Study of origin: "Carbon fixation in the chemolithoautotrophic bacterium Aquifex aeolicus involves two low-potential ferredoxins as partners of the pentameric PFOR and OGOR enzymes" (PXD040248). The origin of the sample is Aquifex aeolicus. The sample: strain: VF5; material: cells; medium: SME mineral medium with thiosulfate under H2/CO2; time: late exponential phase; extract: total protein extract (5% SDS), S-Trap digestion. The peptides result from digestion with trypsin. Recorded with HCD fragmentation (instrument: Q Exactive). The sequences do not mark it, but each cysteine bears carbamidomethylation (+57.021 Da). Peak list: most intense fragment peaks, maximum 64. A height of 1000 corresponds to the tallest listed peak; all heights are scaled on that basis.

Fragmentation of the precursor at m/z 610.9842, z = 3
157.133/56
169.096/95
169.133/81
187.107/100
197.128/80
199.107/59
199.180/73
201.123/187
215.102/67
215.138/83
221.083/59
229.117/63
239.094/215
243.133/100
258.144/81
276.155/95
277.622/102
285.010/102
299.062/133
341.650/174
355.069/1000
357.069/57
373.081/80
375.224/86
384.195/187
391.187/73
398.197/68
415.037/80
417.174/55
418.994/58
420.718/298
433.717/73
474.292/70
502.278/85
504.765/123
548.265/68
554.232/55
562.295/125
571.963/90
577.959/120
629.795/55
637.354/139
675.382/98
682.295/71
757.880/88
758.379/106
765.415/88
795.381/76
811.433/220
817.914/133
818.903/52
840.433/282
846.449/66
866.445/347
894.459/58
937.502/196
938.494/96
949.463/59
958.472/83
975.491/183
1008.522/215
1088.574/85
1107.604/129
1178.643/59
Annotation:
mz,ion
276.16,y2
375.22,y3
474.29,y4
637.35,y5
765.42,y6
937.50,y8
1107.60,y10
1178.64,y11
817.91,y15++
577.96,y16+++
197.13,b2
391.19,b8++
894.46,b9
258.14,y2-H2O
169.13,a2
417.17,PGFD internal
554.23,PGFDH internal
Proposed sequence: VPGFDHAGIATQYVVEK
Estimated probability: 99%
Modifications: none; Monoisotopic mass: 1829.9312 Da; Precursor mass error: -0.2 ppm; From protein: Valine--tRNA ligase (valS, O67411); Protein positions: 77-93; Protein's organism: Aquifex aeolicus; Measured neutral mass: 1829.931 Da; Peptide ends: one end was not made by the enzyme